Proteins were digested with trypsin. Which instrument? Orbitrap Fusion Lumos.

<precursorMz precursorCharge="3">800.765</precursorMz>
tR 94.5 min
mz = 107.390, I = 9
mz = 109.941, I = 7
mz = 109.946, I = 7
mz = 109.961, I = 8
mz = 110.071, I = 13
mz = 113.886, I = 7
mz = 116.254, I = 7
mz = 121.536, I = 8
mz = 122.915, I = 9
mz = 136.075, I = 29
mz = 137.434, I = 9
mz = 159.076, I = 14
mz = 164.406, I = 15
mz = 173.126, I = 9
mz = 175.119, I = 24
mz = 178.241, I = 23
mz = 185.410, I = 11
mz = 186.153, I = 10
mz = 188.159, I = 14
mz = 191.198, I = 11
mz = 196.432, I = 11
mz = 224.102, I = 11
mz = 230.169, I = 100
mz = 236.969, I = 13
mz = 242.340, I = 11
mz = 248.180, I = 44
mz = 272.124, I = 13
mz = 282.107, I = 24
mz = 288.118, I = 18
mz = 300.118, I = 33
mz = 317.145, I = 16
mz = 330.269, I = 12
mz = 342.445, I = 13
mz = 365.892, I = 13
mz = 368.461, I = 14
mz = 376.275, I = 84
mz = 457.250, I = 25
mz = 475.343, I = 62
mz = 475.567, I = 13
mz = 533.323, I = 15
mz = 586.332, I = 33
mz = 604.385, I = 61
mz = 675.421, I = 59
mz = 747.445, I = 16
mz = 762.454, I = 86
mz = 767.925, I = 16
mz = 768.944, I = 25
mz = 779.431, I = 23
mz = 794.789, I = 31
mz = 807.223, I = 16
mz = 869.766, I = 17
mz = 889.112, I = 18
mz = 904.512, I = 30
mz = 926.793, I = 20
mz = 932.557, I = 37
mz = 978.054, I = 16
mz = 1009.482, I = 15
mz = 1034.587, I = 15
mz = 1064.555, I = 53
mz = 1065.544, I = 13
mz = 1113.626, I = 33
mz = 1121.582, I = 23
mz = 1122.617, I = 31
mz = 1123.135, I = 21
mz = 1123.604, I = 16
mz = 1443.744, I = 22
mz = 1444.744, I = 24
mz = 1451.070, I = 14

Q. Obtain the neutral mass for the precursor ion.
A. Multiplying (m/z − 1.00728) by 3 gives a neutral mass of 2399.273 Da.

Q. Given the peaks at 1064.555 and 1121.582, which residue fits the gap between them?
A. The observed gap, 57.027, agrees with the residue mass of glycine (G), 57.021.

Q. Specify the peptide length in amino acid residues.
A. A total of 18 residues.

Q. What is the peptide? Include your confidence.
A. [Acetyl]-SSTQFNK[TMT6plex]GPSYGLSAEVK[TMT6plex]
Estimated confidence: high

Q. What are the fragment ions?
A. 136.075 [imm(Y)], 230.169 [cleaved tag], 288.118 [int(SAE)], 300.118 [b3-18], 317.145 [int(STQ)], 376.275 [y1], 475.343 [y2], 604.385 [y3], 675.421 [y4], 762.454 [y5], 904.512 [y13(2+)], 932.557 [y7], 978.054 [y14(2+)], 1064.555 [b7], 1121.582 [b8]

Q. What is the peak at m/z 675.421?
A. At m/z 675.421 the ion is y4, which denotes the last 4 residues (AEVK), charge 1+.

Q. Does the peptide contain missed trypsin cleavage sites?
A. No cut occurred after K7, so the count is 1.

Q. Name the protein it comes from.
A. Calponin (CNN2, A0ABI8A900), residues 2 to 19.

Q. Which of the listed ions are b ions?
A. b7 and b8.